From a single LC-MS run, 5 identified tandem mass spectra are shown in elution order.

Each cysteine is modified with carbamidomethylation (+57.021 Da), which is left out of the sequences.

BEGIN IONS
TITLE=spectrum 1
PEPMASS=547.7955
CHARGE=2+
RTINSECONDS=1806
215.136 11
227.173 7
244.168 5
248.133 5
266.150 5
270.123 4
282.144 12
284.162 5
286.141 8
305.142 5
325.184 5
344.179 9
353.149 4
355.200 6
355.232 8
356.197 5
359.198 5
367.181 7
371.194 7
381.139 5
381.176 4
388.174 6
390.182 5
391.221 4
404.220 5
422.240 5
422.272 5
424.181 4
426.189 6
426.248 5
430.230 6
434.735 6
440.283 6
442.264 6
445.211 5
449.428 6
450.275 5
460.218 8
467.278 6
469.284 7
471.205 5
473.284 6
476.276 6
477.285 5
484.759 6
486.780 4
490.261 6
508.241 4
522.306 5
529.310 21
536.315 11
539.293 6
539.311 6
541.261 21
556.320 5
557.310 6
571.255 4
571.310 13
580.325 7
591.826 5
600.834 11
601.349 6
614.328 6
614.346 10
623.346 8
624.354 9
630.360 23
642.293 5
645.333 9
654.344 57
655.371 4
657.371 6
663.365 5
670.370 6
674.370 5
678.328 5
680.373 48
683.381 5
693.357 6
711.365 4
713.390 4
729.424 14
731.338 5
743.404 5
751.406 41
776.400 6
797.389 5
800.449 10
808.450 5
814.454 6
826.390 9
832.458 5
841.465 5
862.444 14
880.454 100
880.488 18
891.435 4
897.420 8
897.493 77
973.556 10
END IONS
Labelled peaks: 215.136 is b2+, 344.179 is b3+, 476.276 is y4+, 539.293 is parent-NH3++, 623.346 is y5+, 680.373 is y6+, 751.406 is y7+, 862.444 is y8-H2O+, 880.454 is y8+
First choice: TLEAGFTTVR (99%)
PTMs: none
Organism: Caulobacter vibrioides
Observed mass: 1093.576 Da

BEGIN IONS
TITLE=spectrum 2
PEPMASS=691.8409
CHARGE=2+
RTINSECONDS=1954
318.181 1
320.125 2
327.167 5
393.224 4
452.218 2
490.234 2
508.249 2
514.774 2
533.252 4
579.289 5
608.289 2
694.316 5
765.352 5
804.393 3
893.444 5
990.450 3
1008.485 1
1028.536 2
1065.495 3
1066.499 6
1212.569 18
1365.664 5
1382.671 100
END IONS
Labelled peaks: 318.181 is b3+, 320.125 is FGD internal, 393.224 is y3+, 490.234 is b5+, 508.249 is y4+, 533.252 is y10++, 579.289 is y5+, 694.316 is y6+, 765.352 is y7+, 804.393 is b8+, 893.444 is y8+, 990.450 is b10+, 1008.485 is y9+, 1065.495 is y10+, 1212.569 is y11+, 1382.671 is parent+
First choice: GLFGDKADADAFR (99%)
PTMs: none
Organism: Caulobacter vibrioides
Observed mass: 1381.667 Da

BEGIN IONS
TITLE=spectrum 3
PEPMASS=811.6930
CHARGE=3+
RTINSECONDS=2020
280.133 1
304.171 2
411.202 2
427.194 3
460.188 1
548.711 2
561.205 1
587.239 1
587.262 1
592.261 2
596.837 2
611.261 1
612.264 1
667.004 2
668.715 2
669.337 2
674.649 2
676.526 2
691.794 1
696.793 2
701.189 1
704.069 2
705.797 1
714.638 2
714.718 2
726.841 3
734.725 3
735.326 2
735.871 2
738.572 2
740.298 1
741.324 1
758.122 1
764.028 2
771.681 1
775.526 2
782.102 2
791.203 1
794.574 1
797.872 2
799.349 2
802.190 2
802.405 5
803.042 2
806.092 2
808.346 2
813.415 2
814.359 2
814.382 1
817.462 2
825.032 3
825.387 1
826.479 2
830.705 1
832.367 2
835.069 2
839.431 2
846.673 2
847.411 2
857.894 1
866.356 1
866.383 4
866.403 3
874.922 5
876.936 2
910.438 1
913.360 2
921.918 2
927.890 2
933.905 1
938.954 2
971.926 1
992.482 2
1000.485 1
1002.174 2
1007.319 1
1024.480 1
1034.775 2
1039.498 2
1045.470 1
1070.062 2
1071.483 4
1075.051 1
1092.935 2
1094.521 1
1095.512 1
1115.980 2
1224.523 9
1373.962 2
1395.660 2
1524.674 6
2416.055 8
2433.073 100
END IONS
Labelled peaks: 548.711 is b9++, 592.261 is b5+, 611.261 is y4+, 669.337 is y11++, 696.793 is b12-H2O++, 705.797 is b12++, 726.841 is y12++, 740.298 is y5+, 866.356 is b7+, 1071.483 is y17++, 1094.521 is y9+, 1224.523 is b10+, 2433.073 is parent+
First choice: GSFYHHHDDKDALVAECFER (90%)
PTMs: only the fixed ones
Organism: Caulobacter vibrioides
Observed mass: 2432.057 Da

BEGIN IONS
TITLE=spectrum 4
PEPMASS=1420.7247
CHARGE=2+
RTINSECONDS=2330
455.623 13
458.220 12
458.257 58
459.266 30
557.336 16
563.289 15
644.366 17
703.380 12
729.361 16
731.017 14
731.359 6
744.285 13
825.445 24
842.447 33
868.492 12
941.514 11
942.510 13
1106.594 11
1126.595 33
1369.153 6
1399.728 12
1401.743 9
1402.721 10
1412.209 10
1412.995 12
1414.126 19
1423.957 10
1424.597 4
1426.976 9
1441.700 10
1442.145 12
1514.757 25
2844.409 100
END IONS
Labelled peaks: 458.257 is y4+, 557.336 is y5+, 644.366 is y6+, 729.361 is b7+, 842.447 is b8+, 941.514 is b9+, 1126.595 is b11+, 1399.728 is b14+, 1412.209 is parent-NH3++, 1514.757 is b15+
First choice: IACDGLVIVGQSSVDQAPVTGESVPVDK (90%)
PTMs: only the fixed ones
Organism: Caulobacter vibrioides
Observed mass: 2839.435 Da

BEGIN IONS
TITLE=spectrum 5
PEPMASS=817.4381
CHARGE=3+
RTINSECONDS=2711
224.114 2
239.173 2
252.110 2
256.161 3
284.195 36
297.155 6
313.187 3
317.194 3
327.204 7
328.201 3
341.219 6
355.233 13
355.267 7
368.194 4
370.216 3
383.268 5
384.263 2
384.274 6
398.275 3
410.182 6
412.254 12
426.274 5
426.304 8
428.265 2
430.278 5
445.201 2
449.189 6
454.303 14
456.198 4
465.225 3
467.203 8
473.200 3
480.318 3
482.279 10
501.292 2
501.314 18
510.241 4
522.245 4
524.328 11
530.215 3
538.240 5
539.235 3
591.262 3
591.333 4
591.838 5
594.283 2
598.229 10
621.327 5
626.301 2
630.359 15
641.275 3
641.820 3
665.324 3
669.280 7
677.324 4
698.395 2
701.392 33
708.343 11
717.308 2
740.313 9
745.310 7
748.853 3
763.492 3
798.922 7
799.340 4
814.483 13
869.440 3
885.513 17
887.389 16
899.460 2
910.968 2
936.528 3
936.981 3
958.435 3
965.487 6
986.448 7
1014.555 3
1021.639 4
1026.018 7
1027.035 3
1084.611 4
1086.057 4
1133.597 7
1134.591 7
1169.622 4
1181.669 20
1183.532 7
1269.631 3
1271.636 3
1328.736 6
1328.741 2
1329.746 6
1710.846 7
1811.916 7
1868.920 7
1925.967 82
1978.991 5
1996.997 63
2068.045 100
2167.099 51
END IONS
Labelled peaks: 252.110 is GGH internal, 284.195 is b3+, 297.155 is PAQ internal, 313.187 is QAL internal, 317.194 is y3+, 327.204 is ALAA internal, 341.219 is AVVA internal, 368.194 is PAQA internal, 383.268 is b4+, 430.278 is y4+, 454.303 is b5+, 473.200 is GHMF internal, 501.314 is y5+, 591.333 is y12++, 591.838 is y12++ isotope, 630.359 is y6+, 701.392 is y7+, 798.922 is y15++, 814.483 is y8+, 885.513 is y9+, 910.968 is b20++, 1026.018 is y22-NH3++, 1084.611 is y11+, 1133.597 is y24++, 1181.669 is y12+, 1269.631 is b14+, 1328.736 is y13+, 1329.746 is y13+ isotope, 1710.846 is y17+, 1811.916 is y18+, 1868.920 is y19+, 1925.967 is y20+, 1978.991 is y21-H2O+, 1996.997 is y21+, 2068.045 is y22+, 2167.099 is y23+
First choice: LAVVAAGGTGGHMFPAQALAEALAAR (99%)
PTMs: none
Organism: Caulobacter vibrioides
Observed mass: 2449.292 Da

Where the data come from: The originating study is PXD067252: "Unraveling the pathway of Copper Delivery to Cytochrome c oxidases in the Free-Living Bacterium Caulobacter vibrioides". This one is from Caulobacter vibrioides NA1000. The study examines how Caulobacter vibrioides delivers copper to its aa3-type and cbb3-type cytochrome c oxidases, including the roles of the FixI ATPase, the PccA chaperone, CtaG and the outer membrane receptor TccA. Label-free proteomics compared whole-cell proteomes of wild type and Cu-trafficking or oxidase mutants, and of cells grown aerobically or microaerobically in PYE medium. Sample details: strain: NA1000; material: whole cells. enzyme=trypsin. Instrument = timsTOF Pro.